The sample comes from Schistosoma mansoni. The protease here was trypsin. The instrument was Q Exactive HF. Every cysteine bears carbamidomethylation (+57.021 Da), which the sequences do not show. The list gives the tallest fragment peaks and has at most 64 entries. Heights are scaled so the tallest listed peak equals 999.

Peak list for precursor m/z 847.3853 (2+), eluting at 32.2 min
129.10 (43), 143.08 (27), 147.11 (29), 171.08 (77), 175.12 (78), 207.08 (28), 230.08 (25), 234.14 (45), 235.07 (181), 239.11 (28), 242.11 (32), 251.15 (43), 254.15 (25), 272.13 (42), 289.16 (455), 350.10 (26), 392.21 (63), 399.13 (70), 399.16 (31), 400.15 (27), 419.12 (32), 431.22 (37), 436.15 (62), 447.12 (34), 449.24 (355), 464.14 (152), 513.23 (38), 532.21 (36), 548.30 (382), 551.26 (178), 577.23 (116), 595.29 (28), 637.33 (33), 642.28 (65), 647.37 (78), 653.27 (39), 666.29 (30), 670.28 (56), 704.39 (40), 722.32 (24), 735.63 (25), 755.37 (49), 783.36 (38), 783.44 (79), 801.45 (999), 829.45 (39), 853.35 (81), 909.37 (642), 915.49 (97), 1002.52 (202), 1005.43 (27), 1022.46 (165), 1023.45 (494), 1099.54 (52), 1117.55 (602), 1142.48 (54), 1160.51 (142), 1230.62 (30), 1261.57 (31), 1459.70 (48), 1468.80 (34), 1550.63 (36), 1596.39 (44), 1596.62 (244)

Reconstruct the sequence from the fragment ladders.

With m/z 847.3853 and charge 2+, the precursor has a neutral mass of 1692.756 Da.

Take water plus a proton (19.018) as the start and read the y series from the C-terminus:
y1 147.11: +128.09 = K
y2 234.14: +87.03 = S
y4 392.21: +158.07 = a gap consistent with A + S, or G + T
y5 449.24: +57.03 = G
y6 548.30: +99.06 = V
y7 647.37: +99.07 = V
y8 704.39: +57.02 = G
y9 801.45: +97.06 = P
y10 915.49: +114.04 = N
y11 1002.52: +87.03 = S
y12 1117.55: +115.03 = D
y13 1230.62: +113.07 = L/I
y15 1459.70: +229.08 = a gap consistent with D + N
What remains between the final y ion and the whole peptide (MH+)? 234.06 = a gap consistent with M(+15.99) + S

We read the b series from the N-terminus, starting from a proton (1.007):
b2 235.07: +234.06 = a gap consistent with M(+15.99) + S
b3 350.10: +115.03 = D
b4 464.14: +114.04 = N
b5 577.23: +113.09 = L/I

Sequence with mass gaps: {234.06}DNLDSNPGVVG{158.07}SK. Read L as L or I.

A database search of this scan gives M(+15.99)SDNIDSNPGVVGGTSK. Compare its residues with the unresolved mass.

234.06 = M(+15.99)S (calculated 234.067)
158.07 = GT (calculated 158.069)
The whole peptide comes to 1692.762 Da, against 1692.756 measured.

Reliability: very high, 99%
Labelled peaks: y1-H2O at 129.10 | y1 at 147.11 | b2-CH4SO at 171.08 | a2 at 207.08 | int DN at 230.08 | y2 at 234.14 | b2 at 235.07 | int PGV at 254.15 | b3 at 350.10 | y4 at 392.21 | b4-CH4SO at 400.15 | y5-H2O at 431.22 | a4 at 436.15 | b4-NH3 at 447.12 | y5 at 449.24 | b4 at 464.14 | b5-CH4SO at 513.23 | y6 at 548.30 | b5 at 577.23 | y7 at 647.37 | y8 at 704.39 | y9-H2O at 783.44 | y9 at 801.45 | y10 at 915.49 | y11 at 1002.52 | y12-H2O at 1099.54 | y12 at 1117.55 | y13 at 1230.62 | y15 at 1459.70